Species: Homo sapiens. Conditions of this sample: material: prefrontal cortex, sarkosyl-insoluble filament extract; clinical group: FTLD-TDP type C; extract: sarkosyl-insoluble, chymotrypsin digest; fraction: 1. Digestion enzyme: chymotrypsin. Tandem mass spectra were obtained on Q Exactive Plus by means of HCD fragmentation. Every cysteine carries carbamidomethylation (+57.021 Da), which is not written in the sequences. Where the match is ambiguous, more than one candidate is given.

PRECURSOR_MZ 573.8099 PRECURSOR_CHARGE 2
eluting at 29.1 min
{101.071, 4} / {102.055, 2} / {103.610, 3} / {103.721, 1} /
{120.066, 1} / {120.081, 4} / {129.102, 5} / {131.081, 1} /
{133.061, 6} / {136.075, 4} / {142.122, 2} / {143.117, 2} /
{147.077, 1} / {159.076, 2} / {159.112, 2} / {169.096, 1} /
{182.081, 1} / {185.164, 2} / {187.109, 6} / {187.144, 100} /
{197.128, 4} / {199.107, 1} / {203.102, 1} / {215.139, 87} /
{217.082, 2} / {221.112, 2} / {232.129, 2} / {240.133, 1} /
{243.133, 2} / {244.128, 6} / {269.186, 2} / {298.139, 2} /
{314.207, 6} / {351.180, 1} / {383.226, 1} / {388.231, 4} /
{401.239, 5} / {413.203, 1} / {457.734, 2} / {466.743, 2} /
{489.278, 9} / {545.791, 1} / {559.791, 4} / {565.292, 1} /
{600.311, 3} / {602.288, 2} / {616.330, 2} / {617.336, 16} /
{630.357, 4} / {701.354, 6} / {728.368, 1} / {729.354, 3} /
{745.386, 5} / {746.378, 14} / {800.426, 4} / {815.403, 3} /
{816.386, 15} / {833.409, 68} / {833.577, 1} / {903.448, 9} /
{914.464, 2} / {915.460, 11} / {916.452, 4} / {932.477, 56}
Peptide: TLVSEQTRVN
Est. probability: 99%
Alternatives: none found
Mods: none | Chemical formula: C47H83N15O18 | Monoisotopic mass: 1145.6041 Da | Precursor mass error: +1.0 ppm | Matched intensity: 83% | From protein: Large ribosomal subunit protein uL15 (RPL27A, P46776) | Position in protein: 80-89 | Observed mass: 1145.605 Da | Peptide ends: one end was not made by the enzyme | Order not shown by the fragments: T1-L2
Interpreted peaks:
mz,ion
133.061,y1
232.129,y2
388.231,y3
489.278,y4
617.336,y5
746.378,y6
833.409,y7
932.477,y8
466.743,y8++
215.139,b2
314.207,b3
401.239,b4
600.311,y5-NH3
728.368,y6-H2O
729.354,y6-NH3
815.403,y7-H2O
816.386,y7-NH3
914.464,y8-H2O
915.460,y8-NH3
457.734,y8-H2O++
197.128,b2-H2O
383.226,b4-H2O
187.144,a2
565.292,precursor-NH3++
159.112,internal-VS-CO
169.096,internal-VS-H2O
187.109,internal-VS
217.082,internal-SE
101.071,immonium Q
102.055,immonium E